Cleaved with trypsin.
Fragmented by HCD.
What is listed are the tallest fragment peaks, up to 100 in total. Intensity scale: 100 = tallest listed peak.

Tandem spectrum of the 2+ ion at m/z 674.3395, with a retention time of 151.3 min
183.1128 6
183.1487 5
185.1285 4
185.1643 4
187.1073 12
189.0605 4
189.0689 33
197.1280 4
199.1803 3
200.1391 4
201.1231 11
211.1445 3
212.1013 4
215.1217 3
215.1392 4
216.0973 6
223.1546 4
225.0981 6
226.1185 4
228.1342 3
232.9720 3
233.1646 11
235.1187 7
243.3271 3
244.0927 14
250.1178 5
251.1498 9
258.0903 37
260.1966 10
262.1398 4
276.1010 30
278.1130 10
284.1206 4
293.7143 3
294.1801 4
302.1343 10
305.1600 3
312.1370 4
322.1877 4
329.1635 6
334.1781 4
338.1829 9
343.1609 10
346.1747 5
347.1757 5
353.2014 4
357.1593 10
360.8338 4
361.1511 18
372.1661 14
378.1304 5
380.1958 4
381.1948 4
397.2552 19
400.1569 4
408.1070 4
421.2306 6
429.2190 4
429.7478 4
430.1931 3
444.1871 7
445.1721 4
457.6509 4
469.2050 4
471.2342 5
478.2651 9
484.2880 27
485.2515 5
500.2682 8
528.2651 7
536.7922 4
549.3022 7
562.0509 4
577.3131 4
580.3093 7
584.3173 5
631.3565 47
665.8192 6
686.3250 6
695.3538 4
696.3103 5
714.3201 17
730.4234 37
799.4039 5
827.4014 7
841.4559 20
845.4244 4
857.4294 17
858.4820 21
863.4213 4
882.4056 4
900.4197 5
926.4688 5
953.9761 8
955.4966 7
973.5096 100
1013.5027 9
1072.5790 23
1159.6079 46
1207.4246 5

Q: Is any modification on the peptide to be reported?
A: Modifications to report: none.

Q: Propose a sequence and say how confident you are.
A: GMSVDQVFSHIK (prob. 0.99)

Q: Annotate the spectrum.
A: y8 (973.5096), y5 (631.3565), y10 (1159.6079), b3-H2O (258.0903), y6 (730.4234), b2 (189.0689), b3 (276.1010), y4 (484.2880), y9 (1072.5790), y7 (858.4820), y7-NH3 (841.4559), y3 (397.2552), int DQ (244.0927), int FSH (372.1661), int SV (187.1073), int SVD (302.1343), y2 (260.1966), b4-H2O (357.1593), int VDQ (343.1609), int SHI (338.1829), int HI (251.1498), y8-H2O (955.4966), y10^2+ (580.3093), y7-NH3^2+ (421.2306), int SH (225.0981), prec-NH3^2+ (665.8192), int DQ-CO (216.0973), int VFSH (471.2342), int FSHI (485.2515), int VFS (334.1781), int HI-CO (223.1546), int QV-CO (200.1391), y7^2+ (429.7478), y9^2+ (536.7922), int SVDQ (430.1931), int QV (228.1342)

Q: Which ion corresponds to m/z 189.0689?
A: m/z 189.0689 is due to b2, that is, the first 2 residues (GM), charge 1+.

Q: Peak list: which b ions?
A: b2 and b3.